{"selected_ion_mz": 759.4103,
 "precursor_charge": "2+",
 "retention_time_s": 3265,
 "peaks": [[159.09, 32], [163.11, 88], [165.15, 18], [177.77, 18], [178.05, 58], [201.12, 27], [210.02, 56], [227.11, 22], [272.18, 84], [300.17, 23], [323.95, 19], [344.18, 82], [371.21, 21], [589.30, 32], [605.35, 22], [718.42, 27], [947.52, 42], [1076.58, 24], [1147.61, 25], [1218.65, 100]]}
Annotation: 605.35 y5; 718.42 y6; 947.52 y8; 1076.58 y9; 1147.61 y10; 1218.65 y11; 300.17 b2; 371.21 b3; 272.18 a2; 159.09 imm(W)
Sequence: WIAAETQLPVSFR
P(correct): 0.99
Other candidates: none
Modified residues: none | Precursor error: +1.5 ppm | Explained intensity: 49% | Cleavages seen: 6 of 12 | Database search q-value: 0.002 | Observed mass: 1516.806 Da | Order not fixed by the main ion series: W1-I2, T6-Q7, P9-R13

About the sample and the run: Proteolytic enzyme: trypsin. Fragmentation: HCD; instrument: Q Exactive.